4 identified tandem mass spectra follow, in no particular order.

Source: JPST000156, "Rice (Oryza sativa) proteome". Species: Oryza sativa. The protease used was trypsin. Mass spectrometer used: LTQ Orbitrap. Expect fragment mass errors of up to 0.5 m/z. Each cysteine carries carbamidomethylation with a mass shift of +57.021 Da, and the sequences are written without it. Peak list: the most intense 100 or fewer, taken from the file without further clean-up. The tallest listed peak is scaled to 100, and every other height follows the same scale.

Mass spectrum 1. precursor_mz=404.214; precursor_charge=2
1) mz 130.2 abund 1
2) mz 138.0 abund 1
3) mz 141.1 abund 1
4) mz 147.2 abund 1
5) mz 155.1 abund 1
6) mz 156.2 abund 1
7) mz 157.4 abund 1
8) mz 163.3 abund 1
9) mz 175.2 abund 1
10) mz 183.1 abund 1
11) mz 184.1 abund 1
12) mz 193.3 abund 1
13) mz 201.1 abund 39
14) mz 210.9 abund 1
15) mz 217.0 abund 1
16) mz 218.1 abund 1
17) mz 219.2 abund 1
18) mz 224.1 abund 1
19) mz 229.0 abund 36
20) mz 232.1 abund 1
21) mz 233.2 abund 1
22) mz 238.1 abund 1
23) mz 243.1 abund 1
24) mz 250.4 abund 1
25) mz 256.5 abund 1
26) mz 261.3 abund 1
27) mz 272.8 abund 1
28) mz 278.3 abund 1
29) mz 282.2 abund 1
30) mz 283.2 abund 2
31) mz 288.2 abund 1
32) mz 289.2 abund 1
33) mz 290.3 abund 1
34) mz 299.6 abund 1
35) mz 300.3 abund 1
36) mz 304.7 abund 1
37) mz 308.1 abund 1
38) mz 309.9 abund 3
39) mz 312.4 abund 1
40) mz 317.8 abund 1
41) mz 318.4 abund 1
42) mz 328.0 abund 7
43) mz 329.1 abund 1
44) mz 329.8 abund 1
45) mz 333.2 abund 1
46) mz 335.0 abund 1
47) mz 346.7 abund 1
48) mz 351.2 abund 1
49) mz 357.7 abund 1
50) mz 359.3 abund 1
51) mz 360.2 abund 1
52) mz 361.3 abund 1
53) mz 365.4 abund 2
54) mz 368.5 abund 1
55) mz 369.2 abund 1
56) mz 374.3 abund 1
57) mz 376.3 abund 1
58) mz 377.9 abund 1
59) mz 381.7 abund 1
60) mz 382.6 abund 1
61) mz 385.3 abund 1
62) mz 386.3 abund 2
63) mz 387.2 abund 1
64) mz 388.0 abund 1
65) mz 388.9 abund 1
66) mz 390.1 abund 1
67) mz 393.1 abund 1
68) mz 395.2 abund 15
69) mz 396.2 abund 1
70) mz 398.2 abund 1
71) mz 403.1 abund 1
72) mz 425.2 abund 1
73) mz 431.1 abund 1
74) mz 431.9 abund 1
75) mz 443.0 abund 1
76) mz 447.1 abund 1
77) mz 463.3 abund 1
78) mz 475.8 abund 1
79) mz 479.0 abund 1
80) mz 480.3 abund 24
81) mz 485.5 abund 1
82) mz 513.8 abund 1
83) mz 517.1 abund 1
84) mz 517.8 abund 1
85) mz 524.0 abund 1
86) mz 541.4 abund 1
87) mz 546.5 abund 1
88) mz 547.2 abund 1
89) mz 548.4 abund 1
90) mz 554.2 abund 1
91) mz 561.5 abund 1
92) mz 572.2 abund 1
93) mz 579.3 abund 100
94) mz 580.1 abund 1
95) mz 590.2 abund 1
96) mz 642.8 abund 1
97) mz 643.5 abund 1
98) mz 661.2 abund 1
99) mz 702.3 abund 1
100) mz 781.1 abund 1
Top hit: DLVDFAK, very high, 98%
Explained peaks:
201.1 a2
229.0 b2
309.9 b3-H2O
328.0 b3
395.2 precursor-H2O^2
480.3 y4
579.3 y5

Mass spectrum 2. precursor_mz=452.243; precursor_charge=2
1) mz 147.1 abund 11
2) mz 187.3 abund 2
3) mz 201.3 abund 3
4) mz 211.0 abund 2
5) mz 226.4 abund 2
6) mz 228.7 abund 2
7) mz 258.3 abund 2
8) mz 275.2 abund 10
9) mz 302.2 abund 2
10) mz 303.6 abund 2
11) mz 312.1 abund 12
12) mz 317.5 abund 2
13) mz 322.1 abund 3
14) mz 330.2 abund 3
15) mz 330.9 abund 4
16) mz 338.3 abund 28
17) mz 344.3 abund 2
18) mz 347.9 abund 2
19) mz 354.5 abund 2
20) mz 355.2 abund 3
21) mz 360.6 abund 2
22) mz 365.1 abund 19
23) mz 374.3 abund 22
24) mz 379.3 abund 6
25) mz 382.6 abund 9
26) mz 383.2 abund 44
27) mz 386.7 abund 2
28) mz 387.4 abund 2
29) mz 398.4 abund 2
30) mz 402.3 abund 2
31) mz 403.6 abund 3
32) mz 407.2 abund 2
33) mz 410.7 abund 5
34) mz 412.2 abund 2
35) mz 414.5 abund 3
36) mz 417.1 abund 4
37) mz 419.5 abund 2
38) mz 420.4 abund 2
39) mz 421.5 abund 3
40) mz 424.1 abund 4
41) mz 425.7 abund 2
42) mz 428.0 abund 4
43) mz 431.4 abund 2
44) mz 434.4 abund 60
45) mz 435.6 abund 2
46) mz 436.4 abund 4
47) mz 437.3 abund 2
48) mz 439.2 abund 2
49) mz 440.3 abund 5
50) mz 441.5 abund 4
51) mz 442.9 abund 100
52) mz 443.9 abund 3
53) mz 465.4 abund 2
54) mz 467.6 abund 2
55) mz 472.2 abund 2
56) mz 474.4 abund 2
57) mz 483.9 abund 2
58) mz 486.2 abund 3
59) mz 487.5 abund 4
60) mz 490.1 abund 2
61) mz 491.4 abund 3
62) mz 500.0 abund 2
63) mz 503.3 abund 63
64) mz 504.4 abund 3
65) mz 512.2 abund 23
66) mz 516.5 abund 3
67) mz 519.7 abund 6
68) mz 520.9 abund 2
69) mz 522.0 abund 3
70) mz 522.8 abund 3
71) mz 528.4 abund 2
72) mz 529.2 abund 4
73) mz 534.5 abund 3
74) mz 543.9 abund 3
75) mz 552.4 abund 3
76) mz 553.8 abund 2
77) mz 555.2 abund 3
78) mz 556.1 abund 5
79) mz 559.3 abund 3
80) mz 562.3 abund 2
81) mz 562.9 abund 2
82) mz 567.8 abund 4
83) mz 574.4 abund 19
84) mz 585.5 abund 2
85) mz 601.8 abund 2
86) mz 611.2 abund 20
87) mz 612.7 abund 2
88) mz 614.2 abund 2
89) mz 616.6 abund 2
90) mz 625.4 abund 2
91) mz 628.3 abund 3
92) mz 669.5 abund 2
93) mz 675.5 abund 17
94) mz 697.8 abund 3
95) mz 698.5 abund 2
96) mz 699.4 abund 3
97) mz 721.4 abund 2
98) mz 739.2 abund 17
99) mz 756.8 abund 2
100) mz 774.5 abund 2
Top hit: EVTAEVQK, very high, 99%
Taxon: Oryza sativa
Explained peaks:
147.1 y1
201.3 a2
275.2 y2
312.1 b3-H2O
330.2 b3
338.3 y6^2
374.3 y3
383.2 b4-H2O
442.9 precursor-H2O^2
503.3 y4
504.4 y4 13C
512.2 b5-H2O
574.4 y5
675.5 y6

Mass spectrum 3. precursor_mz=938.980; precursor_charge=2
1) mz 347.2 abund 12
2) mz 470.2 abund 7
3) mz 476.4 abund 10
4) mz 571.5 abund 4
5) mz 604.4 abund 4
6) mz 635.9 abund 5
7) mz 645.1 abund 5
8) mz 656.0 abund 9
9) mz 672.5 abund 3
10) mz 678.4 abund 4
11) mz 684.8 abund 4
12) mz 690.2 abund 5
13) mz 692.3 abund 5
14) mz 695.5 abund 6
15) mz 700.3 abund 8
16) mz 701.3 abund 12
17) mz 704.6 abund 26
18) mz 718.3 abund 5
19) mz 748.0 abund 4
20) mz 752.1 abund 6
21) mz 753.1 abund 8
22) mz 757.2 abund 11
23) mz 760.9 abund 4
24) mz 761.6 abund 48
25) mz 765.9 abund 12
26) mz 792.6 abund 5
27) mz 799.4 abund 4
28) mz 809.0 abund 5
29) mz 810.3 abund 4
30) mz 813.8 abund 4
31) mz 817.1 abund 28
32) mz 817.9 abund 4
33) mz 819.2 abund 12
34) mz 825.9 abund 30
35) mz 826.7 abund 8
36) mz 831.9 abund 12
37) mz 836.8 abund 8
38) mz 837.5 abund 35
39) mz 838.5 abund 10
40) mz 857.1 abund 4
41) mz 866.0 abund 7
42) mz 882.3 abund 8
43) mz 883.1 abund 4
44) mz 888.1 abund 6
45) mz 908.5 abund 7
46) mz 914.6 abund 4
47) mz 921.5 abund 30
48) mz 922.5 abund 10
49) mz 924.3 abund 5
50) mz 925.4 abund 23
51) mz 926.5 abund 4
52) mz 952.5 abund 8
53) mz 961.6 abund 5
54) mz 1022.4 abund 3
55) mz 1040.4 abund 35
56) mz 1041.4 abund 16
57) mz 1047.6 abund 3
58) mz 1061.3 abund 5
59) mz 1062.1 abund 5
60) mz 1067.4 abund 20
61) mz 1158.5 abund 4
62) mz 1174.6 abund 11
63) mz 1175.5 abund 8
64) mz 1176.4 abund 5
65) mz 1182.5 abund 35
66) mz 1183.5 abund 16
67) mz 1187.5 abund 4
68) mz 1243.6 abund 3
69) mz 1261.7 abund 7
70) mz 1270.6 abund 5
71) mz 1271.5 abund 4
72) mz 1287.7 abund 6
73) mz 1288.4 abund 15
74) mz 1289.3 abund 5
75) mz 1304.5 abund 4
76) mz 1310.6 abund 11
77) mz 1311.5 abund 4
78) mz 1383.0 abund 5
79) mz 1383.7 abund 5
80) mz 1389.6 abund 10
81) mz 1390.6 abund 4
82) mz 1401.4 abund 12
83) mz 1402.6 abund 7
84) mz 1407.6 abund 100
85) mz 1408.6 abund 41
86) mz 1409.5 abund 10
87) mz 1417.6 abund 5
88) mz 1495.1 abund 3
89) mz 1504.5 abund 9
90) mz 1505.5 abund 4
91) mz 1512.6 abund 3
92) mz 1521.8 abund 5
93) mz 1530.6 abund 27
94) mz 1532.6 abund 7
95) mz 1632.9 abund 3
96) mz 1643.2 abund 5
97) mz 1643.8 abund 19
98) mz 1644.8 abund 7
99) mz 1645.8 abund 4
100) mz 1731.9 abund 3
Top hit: LLENPKDDDFTLELSK, very high, 99%
Explained peaks:
347.2 y3
470.2 b4
656.0 y11^2
678.4 b6-NH3
690.2 y6
701.3 b12^2
704.6 y12^2
761.6 y13^2
765.9 b13^2
825.9 y14^2
837.5 y7
838.5 y7 13C
882.3 y15^2
925.4 b8
926.5 b8 13C
952.5 y8
1022.4 b9-H2O
1040.4 b9
1041.4 b9 13C
1067.4 y9
1182.5 y10
1183.5 y10 13C
1187.5 b10
1288.4 b11
1289.3 b11 13C
1310.6 y11
1311.5 y11 13C
1383.7 b12-H2O
1389.6 y12-H2O
1407.6 y12
1408.6 y12 13C
1512.6 b13-H2O
1521.8 y13
1530.6 b13
1643.8 b14
1644.8 b14 13C

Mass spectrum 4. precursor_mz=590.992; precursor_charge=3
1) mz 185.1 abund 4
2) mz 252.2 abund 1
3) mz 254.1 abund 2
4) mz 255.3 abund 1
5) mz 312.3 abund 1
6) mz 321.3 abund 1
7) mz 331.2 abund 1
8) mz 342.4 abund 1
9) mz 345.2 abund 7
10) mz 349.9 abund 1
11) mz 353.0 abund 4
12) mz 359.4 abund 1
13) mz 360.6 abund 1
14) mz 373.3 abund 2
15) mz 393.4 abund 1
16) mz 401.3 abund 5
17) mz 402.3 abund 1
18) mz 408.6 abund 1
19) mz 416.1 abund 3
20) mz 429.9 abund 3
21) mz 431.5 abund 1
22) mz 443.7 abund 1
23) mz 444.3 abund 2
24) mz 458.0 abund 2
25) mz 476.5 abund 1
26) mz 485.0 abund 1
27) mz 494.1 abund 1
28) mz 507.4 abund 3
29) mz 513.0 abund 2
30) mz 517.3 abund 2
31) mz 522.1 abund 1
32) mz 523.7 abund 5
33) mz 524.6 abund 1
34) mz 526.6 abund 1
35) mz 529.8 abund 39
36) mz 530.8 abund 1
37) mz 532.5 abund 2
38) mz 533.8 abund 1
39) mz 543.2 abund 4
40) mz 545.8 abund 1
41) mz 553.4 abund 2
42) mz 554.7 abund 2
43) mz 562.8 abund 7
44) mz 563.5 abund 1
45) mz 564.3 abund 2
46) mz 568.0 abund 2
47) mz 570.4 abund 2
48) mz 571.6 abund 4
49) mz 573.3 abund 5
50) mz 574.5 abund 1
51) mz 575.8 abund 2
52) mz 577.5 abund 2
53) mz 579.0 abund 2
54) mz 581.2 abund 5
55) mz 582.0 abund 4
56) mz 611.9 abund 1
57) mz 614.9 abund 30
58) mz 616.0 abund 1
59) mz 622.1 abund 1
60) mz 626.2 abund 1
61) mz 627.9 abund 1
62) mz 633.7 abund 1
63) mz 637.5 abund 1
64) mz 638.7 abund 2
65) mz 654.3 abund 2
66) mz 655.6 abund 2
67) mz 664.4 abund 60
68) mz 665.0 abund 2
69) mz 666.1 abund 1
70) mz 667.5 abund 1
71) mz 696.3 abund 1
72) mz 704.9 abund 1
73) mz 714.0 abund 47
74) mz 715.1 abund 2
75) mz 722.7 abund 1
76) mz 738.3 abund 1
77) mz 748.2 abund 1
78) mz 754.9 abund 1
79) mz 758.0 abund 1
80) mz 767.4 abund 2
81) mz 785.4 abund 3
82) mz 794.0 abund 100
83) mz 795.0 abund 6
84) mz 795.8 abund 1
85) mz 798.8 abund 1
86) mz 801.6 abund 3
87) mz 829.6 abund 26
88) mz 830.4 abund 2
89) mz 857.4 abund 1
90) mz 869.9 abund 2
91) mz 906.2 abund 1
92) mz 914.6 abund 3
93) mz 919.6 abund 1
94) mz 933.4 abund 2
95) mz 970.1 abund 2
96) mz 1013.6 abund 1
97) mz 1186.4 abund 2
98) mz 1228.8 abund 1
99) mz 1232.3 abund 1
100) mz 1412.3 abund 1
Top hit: IACVVSQVLFHDQVR, very high, 99%
Taxon: Oryza sativa
Explained peaks:
185.1 b2
345.2 b3
401.3 y6^2
507.4 y8^2
529.8 y13^3
543.2 b5
571.6 y9^2
614.9 y10^2
654.3 y5
664.4 y11^2
714.0 y12^2
794.0 y13^2
801.6 y6
829.6 y14^2
914.6 y7